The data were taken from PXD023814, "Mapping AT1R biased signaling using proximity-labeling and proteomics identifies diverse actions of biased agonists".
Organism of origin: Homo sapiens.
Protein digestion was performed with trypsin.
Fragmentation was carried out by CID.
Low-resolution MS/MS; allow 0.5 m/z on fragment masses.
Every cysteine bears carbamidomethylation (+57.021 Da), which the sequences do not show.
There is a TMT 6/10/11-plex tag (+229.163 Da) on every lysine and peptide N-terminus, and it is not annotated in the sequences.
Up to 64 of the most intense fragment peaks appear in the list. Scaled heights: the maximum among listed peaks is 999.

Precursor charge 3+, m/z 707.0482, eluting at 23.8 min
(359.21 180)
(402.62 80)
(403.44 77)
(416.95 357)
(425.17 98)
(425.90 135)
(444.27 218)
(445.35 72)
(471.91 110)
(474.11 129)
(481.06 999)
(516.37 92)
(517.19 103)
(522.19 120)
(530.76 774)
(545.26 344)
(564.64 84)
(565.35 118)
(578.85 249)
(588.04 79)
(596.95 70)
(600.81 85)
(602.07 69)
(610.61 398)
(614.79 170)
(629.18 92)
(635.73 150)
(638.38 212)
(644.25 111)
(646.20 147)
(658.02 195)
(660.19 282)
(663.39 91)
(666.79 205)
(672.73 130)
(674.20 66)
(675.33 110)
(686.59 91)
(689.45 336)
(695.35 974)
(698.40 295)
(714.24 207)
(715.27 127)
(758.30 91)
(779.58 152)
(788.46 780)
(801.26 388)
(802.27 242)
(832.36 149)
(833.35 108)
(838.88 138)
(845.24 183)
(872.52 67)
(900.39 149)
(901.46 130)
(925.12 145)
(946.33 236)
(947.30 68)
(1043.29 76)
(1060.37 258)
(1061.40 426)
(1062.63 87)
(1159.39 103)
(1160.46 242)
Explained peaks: 714.24 -> y6; 801.26 -> y7; 900.39 -> y8; 1060.37 -> y9; 530.76 -> y9^2; 1159.39 -> y10; 644.25 -> y11^2; 596.95 -> y16^3; 444.27 -> b2; 638.38 -> b4; 695.35 -> b5; 832.36 -> b6; 481.06 -> b7^2; 610.61 -> b9^2; 660.19 -> b10^2; 1043.29 -> y9-17; 416.95 -> y3 or b6^2; 445.35 -> b2+i
Assignment: TIPPGHQVCVSPTVNQR (prob. 99%)
Formula: C88[13C]4H152N27[15N]O27S
Calculated monoisotopic mass: 2118.1207 Da
Precursor mass error: +1.0 ppm
Matched intensity: 44%
Bond coverage: 10 of 16
Species: Homo sapiens
Precursor neutral mass: 2118.123 Da
Termini: one end was not made by the enzyme